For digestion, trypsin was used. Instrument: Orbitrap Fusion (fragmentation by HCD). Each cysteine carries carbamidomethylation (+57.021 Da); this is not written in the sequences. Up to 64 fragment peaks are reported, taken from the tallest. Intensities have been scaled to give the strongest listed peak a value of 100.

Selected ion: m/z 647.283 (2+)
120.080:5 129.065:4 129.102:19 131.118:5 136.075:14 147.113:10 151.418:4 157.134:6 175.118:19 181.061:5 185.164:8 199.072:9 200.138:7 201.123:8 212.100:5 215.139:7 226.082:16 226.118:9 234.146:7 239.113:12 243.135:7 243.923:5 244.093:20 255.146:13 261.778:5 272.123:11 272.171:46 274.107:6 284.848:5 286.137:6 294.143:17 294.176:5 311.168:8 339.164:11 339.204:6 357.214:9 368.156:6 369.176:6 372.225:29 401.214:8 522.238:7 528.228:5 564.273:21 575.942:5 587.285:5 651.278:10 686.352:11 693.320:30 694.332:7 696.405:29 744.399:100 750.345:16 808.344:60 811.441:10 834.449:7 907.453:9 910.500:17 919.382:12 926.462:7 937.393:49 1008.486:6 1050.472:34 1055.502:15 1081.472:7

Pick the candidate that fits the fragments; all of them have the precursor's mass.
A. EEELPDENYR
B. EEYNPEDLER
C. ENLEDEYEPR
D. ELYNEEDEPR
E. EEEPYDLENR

Select C (ENLEDEYEPR).

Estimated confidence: 0.99
Peak labels: 136.08 = imm Y | 175.12 = y1+ | 226.08 = b2-H2O+ | 244.09 = b2+ | 255.15 = y2-NH3+ | 272.17 = y2+ | 339.16 = b3-H2O+ | 401.21 = y3+ | 564.27 = y4+ | 693.32 = y5+ | 808.34 = y6+ | 919.38 = y7-H2O+ | 937.39 = y7+ | 1050.47 = y8+
Likely also present: EAAIVDPVQPQK [z=2] - 147.11 = y1+ | 272.12 = b3+ | 372.23 = y3+ | 696.41 = y6+ | 910.50 = y8+